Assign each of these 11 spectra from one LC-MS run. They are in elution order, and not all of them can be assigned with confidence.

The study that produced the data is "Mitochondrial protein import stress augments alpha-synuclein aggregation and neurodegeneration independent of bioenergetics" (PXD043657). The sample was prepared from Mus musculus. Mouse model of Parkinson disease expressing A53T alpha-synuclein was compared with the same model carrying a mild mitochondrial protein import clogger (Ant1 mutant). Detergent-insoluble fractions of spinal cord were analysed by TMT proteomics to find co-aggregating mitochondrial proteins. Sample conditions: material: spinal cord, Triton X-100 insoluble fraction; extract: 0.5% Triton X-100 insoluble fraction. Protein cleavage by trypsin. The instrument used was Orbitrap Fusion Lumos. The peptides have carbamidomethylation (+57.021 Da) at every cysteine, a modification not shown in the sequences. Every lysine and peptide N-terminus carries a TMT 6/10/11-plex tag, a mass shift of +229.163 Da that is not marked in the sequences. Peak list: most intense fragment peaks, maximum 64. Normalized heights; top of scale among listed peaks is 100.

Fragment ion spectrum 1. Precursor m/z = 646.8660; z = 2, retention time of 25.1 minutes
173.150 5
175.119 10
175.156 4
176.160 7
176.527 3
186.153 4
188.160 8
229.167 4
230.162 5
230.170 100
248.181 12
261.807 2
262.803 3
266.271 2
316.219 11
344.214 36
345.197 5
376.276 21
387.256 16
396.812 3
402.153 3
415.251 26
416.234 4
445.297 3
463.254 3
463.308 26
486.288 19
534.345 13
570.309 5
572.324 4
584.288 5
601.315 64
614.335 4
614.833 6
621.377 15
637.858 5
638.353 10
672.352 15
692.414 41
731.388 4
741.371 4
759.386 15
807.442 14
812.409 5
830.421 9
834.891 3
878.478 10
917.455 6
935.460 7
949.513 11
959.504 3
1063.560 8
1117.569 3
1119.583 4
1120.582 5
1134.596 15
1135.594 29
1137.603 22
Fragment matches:
230.170 cleaved tag
601.315 b4+
692.414 y5+
344.214 b1+
463.308 y2+
415.251 b2+
376.276 y1+
486.288 b3+
387.256 a2+
672.352 b5+
621.377 y4+
759.386 b6+
807.442 y6+
534.345 y3+
316.219 a1+
949.513 y8+
878.478 y7+
638.353 precursor-NH3++
830.421 b7+
917.455 b8+
812.409 b7-H2O+
584.288 b4-NH3+
637.858 precursor-H2O++
731.388 a6+
741.371 b6-H2O+
445.297 y2-H2O+
Best hit: NAAN[Deamidated]ASASK (prob. 99%)
Theoretical neutral mass: 1291.7138 Da
Precursor error: +2.8 ppm
Backbone bonds with an ion: 8 of 8
Protein: Microtubule-associated protein 1B (Map1b, P14873)
Organism: Mus musculus

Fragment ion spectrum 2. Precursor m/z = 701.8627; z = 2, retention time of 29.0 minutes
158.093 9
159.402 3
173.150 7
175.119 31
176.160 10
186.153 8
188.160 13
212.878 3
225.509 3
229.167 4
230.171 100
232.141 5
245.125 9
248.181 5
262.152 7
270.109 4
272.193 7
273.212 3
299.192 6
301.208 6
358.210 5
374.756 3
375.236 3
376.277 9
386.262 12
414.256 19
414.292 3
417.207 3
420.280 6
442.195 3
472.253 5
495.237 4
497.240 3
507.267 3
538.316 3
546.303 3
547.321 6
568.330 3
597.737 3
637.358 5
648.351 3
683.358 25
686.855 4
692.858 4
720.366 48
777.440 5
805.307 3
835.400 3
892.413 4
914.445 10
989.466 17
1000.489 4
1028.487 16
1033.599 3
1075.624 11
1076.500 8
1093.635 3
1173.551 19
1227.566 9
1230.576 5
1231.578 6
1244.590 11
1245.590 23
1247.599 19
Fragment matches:
230.171 cleaved tag
720.366 y7+
175.119 y1+
683.358 b5+
414.256 b2+
989.466 y10+
1028.487 b9+
386.262 a2+
914.445 b8+
158.093 y1-NH3+
245.125 y2-NH3+
1076.500 y11+
262.152 y2+
472.253 y4-NH3+
358.210 y3-NH3+
495.237 y10++
692.858 precursor-H2O++
892.413 y9+
1000.489 a9+
270.109 PGD internal
835.400 y8+
546.303 y5+
568.330 b4+
375.236 y3+
Best hit: PSPGDSSGNLSR (prob. 99%)
Theoretical neutral mass: 1401.7051 Da
Precursor error: +4.1 ppm
Backbone bonds with an ion: 10 of 11
Protein: WD repeat-containing protein 47 (Wdr47, Q8CGF6)
Organism: Mus musculus

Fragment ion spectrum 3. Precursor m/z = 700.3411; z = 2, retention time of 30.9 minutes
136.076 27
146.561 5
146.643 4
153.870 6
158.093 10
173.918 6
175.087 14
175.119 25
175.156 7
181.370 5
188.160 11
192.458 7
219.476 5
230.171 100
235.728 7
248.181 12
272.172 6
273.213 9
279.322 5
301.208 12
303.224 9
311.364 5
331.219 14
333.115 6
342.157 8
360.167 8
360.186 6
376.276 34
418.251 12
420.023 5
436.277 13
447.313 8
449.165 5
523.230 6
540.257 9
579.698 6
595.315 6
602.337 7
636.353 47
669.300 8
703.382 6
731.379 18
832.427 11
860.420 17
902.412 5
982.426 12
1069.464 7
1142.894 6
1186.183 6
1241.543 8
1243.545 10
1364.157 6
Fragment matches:
230.171 cleaved tag
136.076 immonium Y
175.119 y1+
731.379 b5+
860.420 b6+
331.219 b1+
982.426 y7+
418.251 b2+
832.427 a6+
158.093 y1-NH3+
540.257 y3+
303.224 a1+
669.300 y4+
360.167 y2-NH3+
602.337 b4+
1069.464 y8+
523.230 y3-NH3+
703.382 a5+
Best hit: TSPSEEYW[Oxidation]R (prob. 75%); else anything else (prob. 25%)

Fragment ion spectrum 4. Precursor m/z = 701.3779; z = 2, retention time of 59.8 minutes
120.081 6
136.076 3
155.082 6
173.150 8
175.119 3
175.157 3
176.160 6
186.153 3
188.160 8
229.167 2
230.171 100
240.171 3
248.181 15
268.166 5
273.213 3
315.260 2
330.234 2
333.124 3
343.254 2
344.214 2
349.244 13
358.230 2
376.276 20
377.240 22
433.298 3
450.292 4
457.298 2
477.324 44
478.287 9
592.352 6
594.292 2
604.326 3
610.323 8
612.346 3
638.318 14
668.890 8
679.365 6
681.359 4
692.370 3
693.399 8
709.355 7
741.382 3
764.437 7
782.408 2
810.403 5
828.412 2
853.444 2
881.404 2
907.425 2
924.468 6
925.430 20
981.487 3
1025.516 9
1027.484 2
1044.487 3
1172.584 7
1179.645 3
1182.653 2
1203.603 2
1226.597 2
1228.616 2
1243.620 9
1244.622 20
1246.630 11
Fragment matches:
230.171 cleaved tag
477.324 y2+
377.240 b1+
376.276 y1+
925.430 b6+
638.318 b3+
349.244 a1+
478.287 b2+
1025.516 y7+
693.399 y4+
610.323 a3+
764.437 y5+
709.355 b4+
924.468 y6+
120.081 immonium F
592.352 y3+
810.403 b5+
681.359 a4+
450.292 a2+
692.370 precursor-H2O++
333.124 TCA internal
907.425 b6-H2O+
782.408 a5+
Best hit: FTCATDTK (prob. 99%)
Theoretical neutral mass: 1400.7375 Da
Precursor error: +2.6 ppm
Backbone bonds with an ion: 7 of 7

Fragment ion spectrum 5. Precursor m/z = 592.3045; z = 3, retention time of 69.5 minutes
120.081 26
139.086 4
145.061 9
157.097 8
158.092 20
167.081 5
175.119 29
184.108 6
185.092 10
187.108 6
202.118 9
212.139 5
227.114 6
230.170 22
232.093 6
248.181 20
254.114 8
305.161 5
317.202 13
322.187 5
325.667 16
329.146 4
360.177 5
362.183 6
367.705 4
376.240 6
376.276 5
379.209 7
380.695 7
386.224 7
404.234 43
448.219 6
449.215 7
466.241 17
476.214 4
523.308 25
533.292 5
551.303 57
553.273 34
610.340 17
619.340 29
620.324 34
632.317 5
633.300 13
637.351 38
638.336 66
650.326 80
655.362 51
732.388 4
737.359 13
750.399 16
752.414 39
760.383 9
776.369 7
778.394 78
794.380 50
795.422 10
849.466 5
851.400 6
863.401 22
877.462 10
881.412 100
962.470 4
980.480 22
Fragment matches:
881.412 y9+
650.326 y6+
638.336 b4+
551.303 b3+
794.380 y8+
404.234 b2+
553.273 y5+
620.324 b4-H2O+
175.119 y1+
120.081 immonium F
523.308 a3+
980.480 y10+
863.401 y9-H2O+
230.170 cleaved tag
158.092 y1-NH3+
610.340 a4+
466.241 y4+
325.667 y6++
633.300 y6-NH3+
317.202 b1+
737.359 y7+
185.092 SP internal
145.061 SG internal
157.097 SP-CO internal
449.215 y4-NH3+
379.209 y3+
776.369 y8-H2O+
386.224 b2-H2O+
232.093 SGS internal
376.240 a2+
362.183 y3-NH3+
187.108 VS internal
533.292 b3-H2O+
305.161 y2-NH3+
632.317 y6-H2O+
360.177 y7-H2O++
167.081 SP-H2O internal
322.187 y2+
476.214 PSSGF internal
329.146 SGSP internal
962.470 y10-H2O+
Best hit: SSFSRVSGSPSSGFR picked at isotope +1 (prob. 90%)
Theoretical neutral mass: 1772.9009 Da
Backbone bonds with an ion: 14 of 14
Protein: Neurofilament medium polypeptide (Nefm, P08553)
Organism: Mus musculus

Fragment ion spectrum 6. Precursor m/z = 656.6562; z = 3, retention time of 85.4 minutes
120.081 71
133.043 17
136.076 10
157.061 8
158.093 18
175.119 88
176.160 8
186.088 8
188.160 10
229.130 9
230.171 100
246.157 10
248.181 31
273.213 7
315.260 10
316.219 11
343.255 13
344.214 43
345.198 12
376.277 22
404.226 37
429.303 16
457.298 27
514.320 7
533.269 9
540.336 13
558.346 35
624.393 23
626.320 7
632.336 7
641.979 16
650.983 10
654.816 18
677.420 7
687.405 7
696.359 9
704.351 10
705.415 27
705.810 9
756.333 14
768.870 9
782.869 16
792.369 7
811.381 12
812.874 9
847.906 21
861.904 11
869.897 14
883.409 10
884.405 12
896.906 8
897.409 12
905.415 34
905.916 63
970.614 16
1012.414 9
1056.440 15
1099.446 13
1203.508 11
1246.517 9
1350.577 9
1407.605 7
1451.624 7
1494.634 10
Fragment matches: no assignments
Best hit: unassigned

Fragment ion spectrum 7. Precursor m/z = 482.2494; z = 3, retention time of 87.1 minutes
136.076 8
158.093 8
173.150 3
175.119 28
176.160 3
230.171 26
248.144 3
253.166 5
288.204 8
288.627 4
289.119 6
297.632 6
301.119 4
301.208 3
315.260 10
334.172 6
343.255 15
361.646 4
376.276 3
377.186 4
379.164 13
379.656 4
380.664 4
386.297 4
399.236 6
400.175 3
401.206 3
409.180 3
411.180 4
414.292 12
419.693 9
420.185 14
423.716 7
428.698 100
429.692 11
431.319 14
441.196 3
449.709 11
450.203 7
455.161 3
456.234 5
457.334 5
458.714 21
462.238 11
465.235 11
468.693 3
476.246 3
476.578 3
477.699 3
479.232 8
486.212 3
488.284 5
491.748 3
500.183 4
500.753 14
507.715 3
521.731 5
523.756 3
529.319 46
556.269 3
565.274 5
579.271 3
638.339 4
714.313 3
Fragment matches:
529.319 b3+
175.119 y1+
230.171 cleaved tag
458.714 y7++
343.255 b1+
414.292 b2+
449.709 y7-H2O++
462.238 VYQA internal
315.260 a1+
288.204 y2+
136.076 immonium Y
158.093 y1-NH3+
450.203 y7-NH3++
386.297 a2+
476.578 precursor-NH3+++
476.246 precursor-H2O+++
507.715 y8-NH3++
409.180 y6++
400.175 y6-H2O++
Best hit: LADVYQAELR and a calcium ion in place of two protons (+37.947 Da), position not fixed by the fragments (prob. 90%)
Protein: Glial fibrillary acidic protein (Gfap, P03995)
Organism: Mus musculus

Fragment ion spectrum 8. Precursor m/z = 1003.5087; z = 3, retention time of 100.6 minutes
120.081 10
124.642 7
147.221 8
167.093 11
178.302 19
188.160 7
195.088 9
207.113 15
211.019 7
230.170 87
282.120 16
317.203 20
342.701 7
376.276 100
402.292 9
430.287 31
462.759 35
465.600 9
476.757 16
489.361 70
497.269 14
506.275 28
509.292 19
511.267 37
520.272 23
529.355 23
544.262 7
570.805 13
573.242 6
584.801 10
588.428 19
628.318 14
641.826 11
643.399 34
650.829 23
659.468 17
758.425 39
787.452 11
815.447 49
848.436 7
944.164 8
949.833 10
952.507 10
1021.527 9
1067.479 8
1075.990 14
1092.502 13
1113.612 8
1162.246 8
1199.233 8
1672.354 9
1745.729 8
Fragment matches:
376.276 y1+
230.170 cleaved tag
489.361 y2+
815.447 b6+
758.425 b5+
511.267 b8-H2O++
643.399 b4+
430.287 b2+
650.829 b10++
529.355 b3+
520.272 b8++
317.203 b1+
588.428 y3+
659.468 y4+
476.757 b7++
282.120 GHS internal
641.826 b10-H2O++
787.452 a6+
167.093 GH-CO internal
584.801 b9-H2O++
952.507 b7+
120.081 immonium F
402.292 a2+
1021.527 b8-H2O+
195.088 GH internal
Best hit: SIVNN[Deamidated]GHSFNVEFDDSQDNAVLK (prob. 99%)
Theoretical neutral mass: 3007.4929 Da
Precursor error: +3.8 ppm
Backbone bonds with an ion: 13 of 22

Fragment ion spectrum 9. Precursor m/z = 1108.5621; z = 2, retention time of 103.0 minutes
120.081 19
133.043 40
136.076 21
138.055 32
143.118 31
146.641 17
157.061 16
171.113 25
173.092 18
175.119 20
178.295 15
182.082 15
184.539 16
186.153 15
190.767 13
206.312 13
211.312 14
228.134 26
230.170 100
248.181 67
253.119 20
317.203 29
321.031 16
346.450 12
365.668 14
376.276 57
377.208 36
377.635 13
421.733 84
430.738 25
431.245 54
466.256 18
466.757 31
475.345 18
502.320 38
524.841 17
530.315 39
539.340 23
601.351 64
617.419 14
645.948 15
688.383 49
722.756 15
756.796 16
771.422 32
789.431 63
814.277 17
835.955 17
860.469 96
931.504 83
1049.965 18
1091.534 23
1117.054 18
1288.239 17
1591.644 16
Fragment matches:
230.170 cleaved tag
860.469 b7+
931.504 b8+
601.351 b4+
789.431 b6+
431.245 b2+
688.383 b5+
133.043 immonium C(cam)
530.315 b3+
502.320 a3+
771.422 b6-H2O+
317.203 b1+
228.134 GLG internal
1091.534 b9+
136.076 immonium Y
253.119 y2+
182.082 y1+
Best hit: SNVASTAACSSASSLGLGLAY (prob. 99%)
Theoretical neutral mass: 2215.0994 Da
Precursor error: +4.6 ppm
Backbone bonds with an ion: 11 of 20
Protein: Alpha-internexin (Ina, P46660)
Organism: Mus musculus

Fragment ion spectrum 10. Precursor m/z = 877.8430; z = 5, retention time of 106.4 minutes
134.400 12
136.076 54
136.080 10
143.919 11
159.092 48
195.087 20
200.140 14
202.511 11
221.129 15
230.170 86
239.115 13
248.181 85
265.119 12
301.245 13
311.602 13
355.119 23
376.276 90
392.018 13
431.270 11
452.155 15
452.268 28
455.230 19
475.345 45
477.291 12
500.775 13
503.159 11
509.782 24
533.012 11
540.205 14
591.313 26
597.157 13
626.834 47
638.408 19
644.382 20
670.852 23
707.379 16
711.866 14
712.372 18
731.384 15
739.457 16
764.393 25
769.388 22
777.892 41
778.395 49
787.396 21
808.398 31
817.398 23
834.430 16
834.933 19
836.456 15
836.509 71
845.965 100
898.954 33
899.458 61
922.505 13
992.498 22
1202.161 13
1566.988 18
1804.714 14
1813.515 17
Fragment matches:
376.276 y1+
230.170 cleaved tag
836.509 y5+
899.458 b14++ iso1
136.076 immonium Y
778.395 b12++ iso1
159.092 immonium W
626.834 b9++
475.345 y2+
777.892 b12++
898.954 b14++
591.313 b8++
509.782 b7++
817.398 b19+++
355.119 HGC internal
769.388 b12-NH3++
638.408 y3+
455.230 PPPY internal
834.933 b13++ iso1
712.372 b11-H2O++ iso1
739.457 y4+
834.430 b13++
731.384 y10-H2O++
711.866 b11-H2O++
500.775 b7-H2O++
Best hit: REVMSVSYASTNLEWLHGCPPPYHTFEEPTYVK picked at isotope +2 (prob. 85%); else anything else (prob. 15%)
Theoretical neutral mass: 4382.1546 Da
Backbone bonds with an ion: 12 of 32

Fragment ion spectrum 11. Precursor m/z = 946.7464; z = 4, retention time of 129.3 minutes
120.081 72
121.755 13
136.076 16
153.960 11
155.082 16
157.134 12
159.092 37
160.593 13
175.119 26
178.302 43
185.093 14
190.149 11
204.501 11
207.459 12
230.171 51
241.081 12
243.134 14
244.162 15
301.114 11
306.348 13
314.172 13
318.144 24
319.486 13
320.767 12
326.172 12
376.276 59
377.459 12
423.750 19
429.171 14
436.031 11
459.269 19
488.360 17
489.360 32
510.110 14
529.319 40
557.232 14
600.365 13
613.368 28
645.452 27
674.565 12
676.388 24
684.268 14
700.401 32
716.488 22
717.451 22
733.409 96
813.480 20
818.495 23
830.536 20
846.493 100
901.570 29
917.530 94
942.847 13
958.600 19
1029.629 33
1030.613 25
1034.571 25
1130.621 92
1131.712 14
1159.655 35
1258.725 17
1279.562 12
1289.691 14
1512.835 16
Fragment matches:
846.493 b6+
733.409 b5+
917.530 b7+
1130.621 y10+
120.081 immonium F
230.171 cleaved tag
529.319 b3+
159.092 immonium W
1159.655 b9+
700.401 y6+
613.368 y5+
175.119 y1+
1030.613 b8+
318.144 PGY internal
676.388 b4+
818.495 a6+
813.480 y7+
1258.725 b10+
136.076 immonium Y
155.082 PG internal
429.171 QGDQ internal
243.134 IE internal
185.093 SP internal
314.172 AIE internal
326.172 PEV internal
301.114 QGD internal
Best hit: LADFGLAIEVQGDQQAWFGFAGTPGYLSPEVLR picked at isotope +2 (prob. 90%)
Theoretical neutral mass: 3780.9355 Da
Backbone bonds with an ion: 13 of 32